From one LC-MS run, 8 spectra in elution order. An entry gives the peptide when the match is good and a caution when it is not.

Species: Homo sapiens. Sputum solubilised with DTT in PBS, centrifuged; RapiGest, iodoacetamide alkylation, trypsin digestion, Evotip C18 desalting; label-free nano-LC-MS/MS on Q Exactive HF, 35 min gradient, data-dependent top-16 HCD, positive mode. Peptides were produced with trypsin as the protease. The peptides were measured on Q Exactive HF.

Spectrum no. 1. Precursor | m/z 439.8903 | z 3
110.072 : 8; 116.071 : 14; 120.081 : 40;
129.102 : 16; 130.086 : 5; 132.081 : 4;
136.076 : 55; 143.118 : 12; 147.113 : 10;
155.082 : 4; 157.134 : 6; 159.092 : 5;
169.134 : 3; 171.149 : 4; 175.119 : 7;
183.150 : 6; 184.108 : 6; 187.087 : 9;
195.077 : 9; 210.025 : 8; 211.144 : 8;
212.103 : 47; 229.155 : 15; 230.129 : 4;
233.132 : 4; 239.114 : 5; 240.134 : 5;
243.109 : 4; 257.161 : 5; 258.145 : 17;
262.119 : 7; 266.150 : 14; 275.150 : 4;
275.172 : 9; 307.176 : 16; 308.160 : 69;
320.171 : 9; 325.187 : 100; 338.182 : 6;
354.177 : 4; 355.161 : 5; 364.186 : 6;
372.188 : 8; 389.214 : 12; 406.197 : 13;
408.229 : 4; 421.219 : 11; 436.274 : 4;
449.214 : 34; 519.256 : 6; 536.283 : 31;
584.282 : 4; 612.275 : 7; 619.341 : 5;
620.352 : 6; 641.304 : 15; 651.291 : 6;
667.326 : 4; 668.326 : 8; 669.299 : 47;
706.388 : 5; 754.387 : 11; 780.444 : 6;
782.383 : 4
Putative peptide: RYEYGIFNQK, 99%
Species: Homo sapiens
Residues the ladder does not order: R1-Y2
Peaks accounted for: 120.081: F immonium, 129.102: y1-H2O, 130.086: y1-NH3, 136.076: Y immonium, 147.113: y1, 243.109: internal-NQ, 257.161: y2-H2O, 258.145: y2-NH3, 262.119: internal-FN, 275.172: y2, 320.171: b2, 325.187: y5²⁺, 372.188: y3-NH3, 389.214: y3, 421.219: a3, 449.214: b3, 519.256: y4-NH3, 536.283: y4, 584.282: a4, 612.275: b4, 641.304: a5, 651.291: b5-H2O, 669.299: b5, 706.388: y6, 754.387: a6, 782.383: b6

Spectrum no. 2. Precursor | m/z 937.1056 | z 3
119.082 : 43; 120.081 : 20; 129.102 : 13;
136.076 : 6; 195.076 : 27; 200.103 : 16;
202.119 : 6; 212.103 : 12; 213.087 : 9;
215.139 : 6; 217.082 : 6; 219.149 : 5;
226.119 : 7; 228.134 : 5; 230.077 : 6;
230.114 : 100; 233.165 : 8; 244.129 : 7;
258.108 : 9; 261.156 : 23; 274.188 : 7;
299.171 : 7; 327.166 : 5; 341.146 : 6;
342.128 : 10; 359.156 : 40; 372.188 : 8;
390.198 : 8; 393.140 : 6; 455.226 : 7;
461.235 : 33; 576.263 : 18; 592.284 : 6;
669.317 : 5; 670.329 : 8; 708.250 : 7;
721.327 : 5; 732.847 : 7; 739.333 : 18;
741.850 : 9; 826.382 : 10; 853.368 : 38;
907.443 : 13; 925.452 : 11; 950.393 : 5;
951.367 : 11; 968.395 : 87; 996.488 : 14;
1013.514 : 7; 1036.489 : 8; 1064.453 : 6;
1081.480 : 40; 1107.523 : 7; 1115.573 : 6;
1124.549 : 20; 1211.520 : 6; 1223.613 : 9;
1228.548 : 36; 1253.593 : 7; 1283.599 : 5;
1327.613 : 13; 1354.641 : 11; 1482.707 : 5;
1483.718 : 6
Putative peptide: TQEPTQQHFSVAQVFLN(deam)NYDAENK, 90%; TQEPTQQHFSVAQVFLNN(deam)YDAENK, 5%
The peaks do not settle the modification site.
Species: Homo sapiens
Residues the ladder does not order: T1-Q2, P4-V11, N18-Y19, N23-K24
Peaks accounted for for the leading candidate: 120.081: F immonium, 129.102: y1-H2O, 136.076: Y immonium, 200.103: internal-AQ, 202.119: a2, 212.103: b2-H2O, 213.087: b2-NH3, 228.134: internal-QV, 230.077: internal-N(deam)N, 230.114: b2, 244.129: y2-NH3, 258.108: internal-QE, 261.156: y2, 299.171: internal-VAQ, 327.166: internal-PTQ, 341.146: b3-H2O, 342.128: b3-NH3, 359.156: b3, 372.188: y3-H2O, 390.198: y3, 393.140: internal-N(deam)NY, 455.226: internal-PTQQ, 461.235: y4, 576.263: y5, 592.284: internal-PTQQH, 732.847: b13-H2O²⁺, 741.850: b13²⁺, 853.368: y7, 950.393: y8-H2O, 951.367: y8-NH3, 968.395: y8, 1064.453: y9-NH3, 1081.480: y9, 1211.520: y10-NH3, 1228.548: y10, 1283.599: b11, 1327.613: y11, 1354.641: b12, 1482.707: b13, 1483.718: b13+i

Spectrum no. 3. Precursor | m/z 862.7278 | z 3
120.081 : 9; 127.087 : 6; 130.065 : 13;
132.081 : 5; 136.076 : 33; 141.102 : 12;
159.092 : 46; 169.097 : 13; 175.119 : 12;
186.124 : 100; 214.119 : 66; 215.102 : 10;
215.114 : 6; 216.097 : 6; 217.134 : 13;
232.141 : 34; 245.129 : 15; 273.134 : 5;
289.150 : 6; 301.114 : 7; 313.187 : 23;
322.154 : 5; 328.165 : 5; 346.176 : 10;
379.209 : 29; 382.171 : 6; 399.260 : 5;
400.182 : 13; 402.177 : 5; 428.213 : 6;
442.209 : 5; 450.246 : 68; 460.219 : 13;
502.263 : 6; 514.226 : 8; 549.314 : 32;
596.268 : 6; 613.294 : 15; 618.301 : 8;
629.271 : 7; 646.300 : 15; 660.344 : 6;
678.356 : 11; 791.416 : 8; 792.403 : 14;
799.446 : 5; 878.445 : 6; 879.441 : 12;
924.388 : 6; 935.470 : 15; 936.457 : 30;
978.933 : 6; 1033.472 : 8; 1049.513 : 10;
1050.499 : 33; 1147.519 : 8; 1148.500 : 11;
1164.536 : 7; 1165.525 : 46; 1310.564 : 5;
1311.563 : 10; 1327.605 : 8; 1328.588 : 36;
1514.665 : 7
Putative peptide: NVVDGQPFTNWYDNGSNQ(deam)VAFGR, 70%; NVVDGQPFTNWYDN(deam)GSNQVAFGR, 20%
The peaks do not settle the modification site.
Peaks accounted for for the leading candidate: 120.081: F immonium, 136.076: Y immonium, 159.092: W immonium, 175.119: y1, 186.124: a2, 214.119: b2, 215.102: internal-VD, 215.114: y2-NH3, 216.097: internal-TN, 217.134: internal-PF-CO, 232.141: y2, 245.129: internal-PF, 301.114: internal-DGQ, 313.187: b3, 328.165: internal-PFT-H2O, 346.176: internal-PFT, 379.209: y3, 400.182: internal-VDGQ, 402.177: internal-TNW, 428.213: b4, 450.246: y4, 460.219: y9-NH3²⁺, 549.314: y5, 596.268: b6-NH3, 613.294: b6, 646.300: internal-PFTNW, 678.356: y6, 792.403: y7, 936.457: y9, 978.933: y17-NH3²⁺, 1033.472: y10-NH3, 1050.499: y10, 1147.519: y11-H2O, 1148.500: y11-NH3, 1165.525: y11, 1310.564: y12-H2O, 1311.563: y12-NH3, 1328.588: y12, 1514.665: y13

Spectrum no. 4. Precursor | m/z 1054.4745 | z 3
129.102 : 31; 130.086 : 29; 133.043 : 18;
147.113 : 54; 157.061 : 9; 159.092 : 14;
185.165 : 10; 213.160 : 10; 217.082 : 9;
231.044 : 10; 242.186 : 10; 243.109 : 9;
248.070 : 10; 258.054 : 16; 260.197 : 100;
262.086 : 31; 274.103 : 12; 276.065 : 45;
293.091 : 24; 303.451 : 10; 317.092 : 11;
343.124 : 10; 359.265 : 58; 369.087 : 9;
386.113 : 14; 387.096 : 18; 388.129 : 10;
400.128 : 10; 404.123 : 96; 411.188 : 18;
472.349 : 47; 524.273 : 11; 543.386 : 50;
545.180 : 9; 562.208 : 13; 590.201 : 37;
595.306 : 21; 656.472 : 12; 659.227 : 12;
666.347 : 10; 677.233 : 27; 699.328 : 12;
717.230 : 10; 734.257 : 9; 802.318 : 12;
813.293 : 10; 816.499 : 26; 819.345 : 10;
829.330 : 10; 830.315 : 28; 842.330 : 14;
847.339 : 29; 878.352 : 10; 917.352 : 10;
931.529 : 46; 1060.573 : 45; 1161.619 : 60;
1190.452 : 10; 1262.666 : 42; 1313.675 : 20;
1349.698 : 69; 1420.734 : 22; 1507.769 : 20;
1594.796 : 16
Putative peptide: C(cam)N(deam)QWSGLSEGSVTC(cam)SSASTTEDC(cam)IALVLK, 75%; C(cam)NQ(deam)WSGLSEGSVTC(cam)SSASTTEDC(cam)IALVLK, 25%
The peaks do not settle the modification site.
Species: Homo sapiens
Peaks accounted for for the leading candidate: 129.102: y1-H2O, 130.086: y1-NH3, 133.043: a1, 147.113: y1, 159.092: W immonium, 185.165: internal-LV-CO, 213.160: internal-LV, 217.082: internal-SE, 242.186: y2-H2O, 248.070: a2, 258.054: b2-H2O, 260.197: y2, 262.086: internal-TC(cam), 274.103: internal-SEG, 276.065: b2, 359.265: y3, 386.113: b3-H2O, 387.096: b3-NH3, 404.123: b3, 472.349: y4, 543.386: y5, 562.208: a4, 590.201: b4, 656.472: y6, 659.227: b5-H2O, 666.347: y12-H2O²⁺, 677.233: b5, 717.230: b6-NH3, 734.257: b6, 816.499: y7, 819.345: a7, 829.330: b7-H2O, 830.315: b7-NH3, 847.339: b7, 917.352: b8-NH3, 931.529: y8, 1060.573: y9, 1161.619: y10, 1190.452: b11-NH3, 1262.666: y11, 1349.698: y12, 1420.734: y13, 1507.769: y14, 1594.796: y15

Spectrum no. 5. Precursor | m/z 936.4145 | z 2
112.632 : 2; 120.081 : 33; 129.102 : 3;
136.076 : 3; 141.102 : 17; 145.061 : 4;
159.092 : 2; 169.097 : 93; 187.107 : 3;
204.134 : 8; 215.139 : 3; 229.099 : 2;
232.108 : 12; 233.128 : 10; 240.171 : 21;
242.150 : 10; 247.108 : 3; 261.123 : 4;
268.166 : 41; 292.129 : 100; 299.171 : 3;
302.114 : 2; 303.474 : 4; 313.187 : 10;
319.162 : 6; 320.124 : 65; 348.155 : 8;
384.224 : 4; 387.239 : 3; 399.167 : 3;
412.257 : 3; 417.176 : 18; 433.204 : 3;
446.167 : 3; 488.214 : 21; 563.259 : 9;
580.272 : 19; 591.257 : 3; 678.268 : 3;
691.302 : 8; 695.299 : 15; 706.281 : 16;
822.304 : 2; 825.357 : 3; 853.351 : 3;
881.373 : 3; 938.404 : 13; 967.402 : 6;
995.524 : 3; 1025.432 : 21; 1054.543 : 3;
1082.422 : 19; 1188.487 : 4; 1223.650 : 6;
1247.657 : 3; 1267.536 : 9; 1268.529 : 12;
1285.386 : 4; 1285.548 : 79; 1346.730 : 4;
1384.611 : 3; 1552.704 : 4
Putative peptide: (cam)-DFPAVPYSGWDFNDGK, 70%
Peaks accounted for: 120.081: F immonium, 129.102: y1-H2O, 136.076: Y immonium, 141.102: internal-PA-CO, 145.061: a1, 159.092: W immonium, 169.097: internal-PA, 187.107: y2-NH3, 204.134: y2, 233.128: internal-PY-CO, 261.123: internal-PY, 268.166: internal-PAV, 292.129: a2, 302.114: b2-H2O, 319.162: y3, 320.124: b2, 348.155: internal-PYS, 399.167: b3-H2O, 417.176: b3, 433.204: y4, 446.167: internal-SGWD, 488.214: b4, 580.272: y5, 591.257: internal-PYSGW, 678.268: y6-NH3, 695.299: y6, 706.281: internal-PYSGWD, 881.373: y7, 938.404: y8, 1025.432: y9, 1188.487: y10, 1267.536: y11-H2O, 1268.529: y11-NH3, 1285.548: y11, 1384.611: y12, 1552.704: y14

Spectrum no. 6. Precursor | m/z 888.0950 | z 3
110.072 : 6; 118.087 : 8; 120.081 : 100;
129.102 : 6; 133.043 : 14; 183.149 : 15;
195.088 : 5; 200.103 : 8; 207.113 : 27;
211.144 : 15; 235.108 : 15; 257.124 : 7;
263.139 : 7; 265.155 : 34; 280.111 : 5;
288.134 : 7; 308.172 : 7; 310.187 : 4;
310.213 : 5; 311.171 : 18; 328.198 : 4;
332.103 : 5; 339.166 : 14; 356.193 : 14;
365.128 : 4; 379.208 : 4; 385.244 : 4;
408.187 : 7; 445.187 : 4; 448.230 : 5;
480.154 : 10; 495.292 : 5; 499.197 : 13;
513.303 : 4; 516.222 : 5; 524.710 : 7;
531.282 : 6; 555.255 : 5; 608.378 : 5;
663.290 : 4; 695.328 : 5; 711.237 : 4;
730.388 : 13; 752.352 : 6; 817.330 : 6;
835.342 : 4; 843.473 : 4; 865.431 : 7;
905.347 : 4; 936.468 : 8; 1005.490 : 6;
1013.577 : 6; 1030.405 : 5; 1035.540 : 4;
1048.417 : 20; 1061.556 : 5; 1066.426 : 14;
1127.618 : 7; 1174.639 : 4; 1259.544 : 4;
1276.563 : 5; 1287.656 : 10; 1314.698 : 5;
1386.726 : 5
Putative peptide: QAGVC(cam)FGDSGSPLVC(cam)NGLIHGIASFV, 99%
Species: Homo sapiens
Residues the ladder does not order: Q1-A2, G7-D8, S9-S11, P12-L13, G17-L18, H20-S24
Peaks accounted for: 110.072: H immonium, 118.087: y1, 120.081: F immonium, 133.043: C(cam) immonium, 183.149: internal-PL-CO, 195.088: internal-HG, 200.103: b2, 207.113: internal-SF-CO, 211.144: internal-PL, 235.108: internal-SF, 257.124: b3, 265.155: y2, 308.172: internal-IHG, 310.213: internal-PLV, 328.198: a4, 332.103: internal-C(cam)NG, 339.166: b4-NH3, 356.193: b4, 365.128: internal-C(cam)FG, 379.208: internal-HGIA, 445.187: internal-C(cam)NGL, 480.154: internal-C(cam)FGD, 499.197: b5-NH3, 516.222: b5, 663.290: b6, 730.388: y7, 817.330: b8-H2O, 835.342: b8, 843.473: y8, 905.347: b9-NH3, 1013.577: y10, 1048.417: b11-H2O, 1066.426: b11, 1127.618: y11, 1259.544: b13-NH3, 1276.563: b13, 1287.656: y12, 1386.726: y13

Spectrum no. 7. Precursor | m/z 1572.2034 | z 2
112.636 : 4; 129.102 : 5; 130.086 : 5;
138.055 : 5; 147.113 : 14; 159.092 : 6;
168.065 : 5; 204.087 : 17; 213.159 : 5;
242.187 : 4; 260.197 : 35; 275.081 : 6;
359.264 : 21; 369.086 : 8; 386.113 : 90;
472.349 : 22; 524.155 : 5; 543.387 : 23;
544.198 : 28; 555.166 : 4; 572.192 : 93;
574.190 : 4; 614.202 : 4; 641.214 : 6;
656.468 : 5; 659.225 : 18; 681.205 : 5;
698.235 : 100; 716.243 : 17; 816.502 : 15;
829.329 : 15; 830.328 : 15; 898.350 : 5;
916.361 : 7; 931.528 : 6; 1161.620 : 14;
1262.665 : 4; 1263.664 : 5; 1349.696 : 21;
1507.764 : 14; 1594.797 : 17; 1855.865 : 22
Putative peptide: C(cam)NQ(-nh3)WSGLSEGSVTC(cam)SSASTTEDC(cam)IALVLK, 60%; C(cam)N(-nh3)QWSGLSEGSVTC(cam)SSASTTEDC(cam)IALVLK, 15%
The peaks do not settle the modification site.
Peaks accounted for for the leading candidate: 129.102: y1-H2O, 130.086: y1-NH3, 147.113: y1, 159.092: W immonium, 213.159: internal-LV, 242.187: y2-H2O, 260.197: y2, 275.081: b2, 359.264: y3, 369.086: b3-NH3, 386.113: b3, 472.349: y4, 543.387: y5, 544.198: a4, 555.166: b4-NH3, 572.192: b4, 641.214: b5-H2O, 656.468: y6, 659.225: b5, 698.235: b6-H2O, 716.243: b6, 816.502: y7, 829.329: b7, 830.328: b7+i, 898.350: b8-H2O, 916.361: b8, 931.528: y8, 1161.620: y10, 1262.665: y11, 1263.664: y11+i, 1349.696: y12, 1507.764: y14, 1594.797: y15, 1855.865: y17

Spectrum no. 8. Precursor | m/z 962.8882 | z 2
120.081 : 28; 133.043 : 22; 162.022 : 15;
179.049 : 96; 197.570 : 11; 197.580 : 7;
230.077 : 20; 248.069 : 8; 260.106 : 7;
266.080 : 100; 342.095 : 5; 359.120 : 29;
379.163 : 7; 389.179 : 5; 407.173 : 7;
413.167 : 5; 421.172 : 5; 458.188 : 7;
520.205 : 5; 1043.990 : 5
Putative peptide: DNEVDFQEYC(cam)VFLSC(cam), 90%
Species: Homo sapiens
Residues the ladder does not order: D1-N2, D5-F12
Peaks accounted for: 120.081: F immonium, 133.043: C(cam) immonium, 179.049: y1, 230.077: b2, 248.069: y2-H2O, 260.106: internal-C(cam)V, 266.080: y2, 342.095: b3-NH3, 359.120: b3, 379.163: y3, 407.173: internal-C(cam)VF, 421.172: internal-QEY, 458.188: b4, 520.205: internal-DFQE